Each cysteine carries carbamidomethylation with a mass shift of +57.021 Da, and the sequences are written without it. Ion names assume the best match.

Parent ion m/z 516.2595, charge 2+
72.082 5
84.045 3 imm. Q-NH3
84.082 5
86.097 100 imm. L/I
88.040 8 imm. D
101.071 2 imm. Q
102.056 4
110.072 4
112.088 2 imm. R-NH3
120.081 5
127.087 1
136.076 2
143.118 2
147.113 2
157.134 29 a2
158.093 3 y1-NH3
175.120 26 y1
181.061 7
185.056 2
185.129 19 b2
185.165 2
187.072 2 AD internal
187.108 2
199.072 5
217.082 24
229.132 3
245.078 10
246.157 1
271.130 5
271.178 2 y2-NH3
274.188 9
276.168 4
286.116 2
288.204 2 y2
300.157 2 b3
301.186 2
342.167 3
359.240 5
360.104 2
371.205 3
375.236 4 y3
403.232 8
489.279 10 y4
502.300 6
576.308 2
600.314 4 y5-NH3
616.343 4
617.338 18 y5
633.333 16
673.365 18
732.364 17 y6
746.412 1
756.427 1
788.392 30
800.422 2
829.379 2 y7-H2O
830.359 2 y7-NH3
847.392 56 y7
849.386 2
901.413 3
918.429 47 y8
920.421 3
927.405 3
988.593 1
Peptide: IADDQNSLR
Est. probability: 99%
Molecular formula: C41H70N14O17
Calculated mass: 1030.5043 Da
Error: +0.1 ppm
Explained intensity: 62%
Bond coverage: 8 of 8
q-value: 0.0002

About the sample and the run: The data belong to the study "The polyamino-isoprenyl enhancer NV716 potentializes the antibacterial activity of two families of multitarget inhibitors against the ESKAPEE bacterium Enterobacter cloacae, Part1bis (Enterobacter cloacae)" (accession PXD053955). The biological material was derived from Enterobacter cloacae. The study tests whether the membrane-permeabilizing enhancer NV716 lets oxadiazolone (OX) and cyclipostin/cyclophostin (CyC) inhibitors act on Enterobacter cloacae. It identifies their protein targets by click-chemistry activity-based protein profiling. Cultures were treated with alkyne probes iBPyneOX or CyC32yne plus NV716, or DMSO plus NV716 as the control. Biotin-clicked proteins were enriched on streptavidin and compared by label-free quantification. Recorded for this sample: strain: ATCC 23355; material: cell lysate; extract: streptavidin enrichment of click-labelled proteins. Proteins were cut into peptides with trypsin. These spectra were measured on Q Exactive Plus. Peaks come from MaxQuant's processed lists, in which most multiply charged fragments are given as 1+.